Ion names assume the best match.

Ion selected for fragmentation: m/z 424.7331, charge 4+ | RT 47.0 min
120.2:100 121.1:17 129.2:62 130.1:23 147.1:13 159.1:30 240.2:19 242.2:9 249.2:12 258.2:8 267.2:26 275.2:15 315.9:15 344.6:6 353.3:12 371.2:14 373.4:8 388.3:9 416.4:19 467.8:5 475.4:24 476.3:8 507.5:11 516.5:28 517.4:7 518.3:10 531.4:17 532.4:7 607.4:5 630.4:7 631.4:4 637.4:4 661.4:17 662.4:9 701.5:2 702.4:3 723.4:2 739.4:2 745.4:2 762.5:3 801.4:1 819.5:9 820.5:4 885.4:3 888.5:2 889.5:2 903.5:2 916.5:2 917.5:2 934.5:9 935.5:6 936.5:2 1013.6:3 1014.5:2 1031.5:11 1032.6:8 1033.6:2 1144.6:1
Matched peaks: {"y1": 147.1, "y2": 275.2, "y3": 388.3, "y4": 475.4, "y5": 661.4, "y7": 819.5, "y9": 1031.5, "y9 2+": 516.5, "y9 3+": 344.6, "y10": 1144.6, "y12 2+": 701.5, "b9 2+": 518.3, "y1-H2O": 129.2, "y2-NH3": 258.2, "y3-NH3": 371.2, "y9-H2O": 1013.6, "y9-H2O 2+": 507.5, "b12-H2O 2+": 702.4, "a2": 267.2, "y8 or b8": 934.5, "immonium F": 120.2, "immonium W": 159.1, "y4 13C": 476.3, "y5 13C": 662.4, "y7 13C": 820.5, "y9 13C": 1032.6}
Proposed peptides:
1. FFEKLPDGTWSLKK, firm
Modifications: none
Chemical formula: C82H122N18O21
Calculated monoisotopic mass: 1694.9032 Da
Explained intensity: 66%
Cleavages seen: 9 of 13
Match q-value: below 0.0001
Residues the ladder does not order: E3-K4, P6-D7, G8-T9

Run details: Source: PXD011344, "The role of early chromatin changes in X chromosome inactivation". The sample under study is from Mus musculus. Experimental condition: strain: TX1072 female embryonic stem cell line or derived clone; material: embryonic stem cell nuclear extract; extract: anti-FLAG immunoprecipitation, on-bead digest. Protease for the digest: trypsin. Which instrument and fragmentation? Orbitrap Fusion and HCD. MS2 resolution: low (0.5 m/z tolerance).